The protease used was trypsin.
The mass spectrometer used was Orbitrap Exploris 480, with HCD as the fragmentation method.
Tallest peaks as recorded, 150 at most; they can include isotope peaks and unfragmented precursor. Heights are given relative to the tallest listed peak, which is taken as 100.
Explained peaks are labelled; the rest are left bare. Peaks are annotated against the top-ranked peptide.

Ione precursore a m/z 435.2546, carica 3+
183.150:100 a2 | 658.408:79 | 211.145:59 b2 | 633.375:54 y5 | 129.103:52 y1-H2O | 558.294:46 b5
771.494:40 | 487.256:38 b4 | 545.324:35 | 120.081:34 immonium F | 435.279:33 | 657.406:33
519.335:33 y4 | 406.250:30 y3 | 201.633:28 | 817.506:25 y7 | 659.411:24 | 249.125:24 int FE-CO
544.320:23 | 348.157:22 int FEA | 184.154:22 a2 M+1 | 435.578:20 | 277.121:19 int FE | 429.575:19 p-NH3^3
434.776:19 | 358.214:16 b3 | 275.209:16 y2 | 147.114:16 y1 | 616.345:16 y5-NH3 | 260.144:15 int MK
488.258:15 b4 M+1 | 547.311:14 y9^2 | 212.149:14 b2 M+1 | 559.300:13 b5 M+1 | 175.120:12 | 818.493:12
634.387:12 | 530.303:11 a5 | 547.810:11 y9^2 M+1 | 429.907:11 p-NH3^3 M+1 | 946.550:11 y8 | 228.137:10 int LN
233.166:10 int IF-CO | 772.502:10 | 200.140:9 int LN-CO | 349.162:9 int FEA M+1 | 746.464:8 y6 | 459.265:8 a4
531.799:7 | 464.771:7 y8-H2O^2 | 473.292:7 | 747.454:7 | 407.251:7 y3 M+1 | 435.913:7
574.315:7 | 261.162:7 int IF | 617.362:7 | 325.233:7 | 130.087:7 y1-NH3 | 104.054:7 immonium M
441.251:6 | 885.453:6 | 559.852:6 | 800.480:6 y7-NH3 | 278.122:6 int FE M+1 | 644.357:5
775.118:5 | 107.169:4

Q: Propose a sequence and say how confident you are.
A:
1. PIFEALNIMKK (prob. 99%)